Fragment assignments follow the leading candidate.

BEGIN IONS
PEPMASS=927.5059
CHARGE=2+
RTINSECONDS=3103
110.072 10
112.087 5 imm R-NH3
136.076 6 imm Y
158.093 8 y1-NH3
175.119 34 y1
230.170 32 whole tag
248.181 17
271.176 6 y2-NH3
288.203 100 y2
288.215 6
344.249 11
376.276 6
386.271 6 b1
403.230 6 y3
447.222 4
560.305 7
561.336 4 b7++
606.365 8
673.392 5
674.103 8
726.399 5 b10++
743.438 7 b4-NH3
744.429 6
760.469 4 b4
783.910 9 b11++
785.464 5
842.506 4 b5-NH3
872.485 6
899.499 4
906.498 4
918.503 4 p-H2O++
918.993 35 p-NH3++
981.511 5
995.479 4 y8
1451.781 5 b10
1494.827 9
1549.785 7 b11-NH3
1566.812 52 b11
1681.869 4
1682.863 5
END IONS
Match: [TMT6plex]-RFLNVYVNSEDIR
Conf.: 99%
Modifications: a TMT 6/10/11-plex tag on the N-terminus
Error: -1.4 ppm
Matched intensity: 73%
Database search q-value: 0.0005
Protein match: Uncharacterized protein (Synpcc7942_1781, Q31MA8)
Location: 55-67
Neutral mass: 1852.997 Da

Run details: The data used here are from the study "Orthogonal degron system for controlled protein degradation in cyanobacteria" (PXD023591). The specimen is from Synechococcus elongatus PCC 7942 = FACHB-805. Conditions of this sample: strain: PCC 7942; method: TMT labelling, nanoLC-MS/MS Q Exactive HF-X, HCD DDA; mixed conditions: uninduced, 2 h induced, 4 h induced degron system (3 replicates each). Proteins were subjected to digestion with trypsin.